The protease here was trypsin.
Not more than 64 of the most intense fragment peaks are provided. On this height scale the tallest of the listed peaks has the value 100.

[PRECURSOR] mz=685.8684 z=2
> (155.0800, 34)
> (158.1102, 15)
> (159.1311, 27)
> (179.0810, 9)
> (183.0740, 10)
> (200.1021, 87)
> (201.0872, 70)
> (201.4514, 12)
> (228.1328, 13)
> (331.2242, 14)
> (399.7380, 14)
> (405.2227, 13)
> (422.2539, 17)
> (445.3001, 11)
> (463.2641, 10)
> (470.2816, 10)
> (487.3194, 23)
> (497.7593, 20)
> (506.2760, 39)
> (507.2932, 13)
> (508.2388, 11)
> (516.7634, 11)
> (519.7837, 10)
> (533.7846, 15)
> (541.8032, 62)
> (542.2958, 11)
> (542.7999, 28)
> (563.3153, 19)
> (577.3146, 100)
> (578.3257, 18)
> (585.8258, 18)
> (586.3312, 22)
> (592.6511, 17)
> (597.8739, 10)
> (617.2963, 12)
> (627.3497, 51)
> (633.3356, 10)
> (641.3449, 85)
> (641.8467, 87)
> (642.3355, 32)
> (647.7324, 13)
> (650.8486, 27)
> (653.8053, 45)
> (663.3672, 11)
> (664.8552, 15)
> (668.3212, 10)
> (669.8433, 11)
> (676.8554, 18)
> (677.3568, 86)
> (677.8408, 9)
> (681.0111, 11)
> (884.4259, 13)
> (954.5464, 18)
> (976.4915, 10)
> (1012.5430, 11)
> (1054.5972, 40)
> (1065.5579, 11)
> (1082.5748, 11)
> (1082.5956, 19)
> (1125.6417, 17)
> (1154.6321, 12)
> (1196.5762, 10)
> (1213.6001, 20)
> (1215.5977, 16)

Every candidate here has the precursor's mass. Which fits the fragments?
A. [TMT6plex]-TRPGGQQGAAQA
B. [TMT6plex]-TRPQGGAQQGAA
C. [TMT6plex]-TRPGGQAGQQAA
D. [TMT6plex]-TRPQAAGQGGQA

A, sequence [TMT6plex]-TRPGGQQGAAQA. A count of matched b and y ions gives 9 for A, 5 for B, 7 for C and 5 for D.

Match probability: 98%
Fragment ions:
200.1021	y2-H2O
201.0872	y2-NH3
331.2242	b1
405.2227	b6-NH3(2+)
487.3194	b2
497.7593	b8-NH3(2+)
506.2760	b8(2+)
541.8032	b9(2+)
577.3146	b10(2+)
641.3449	b11(2+)
641.8467	b11(2+) M+1
676.8554	precursor-H2O(2+)
677.3568	precursor-NH3(2+)
884.4259	y10
954.5464	b7
1054.5972	a9
1065.5579	b9-NH3
1082.5956	b9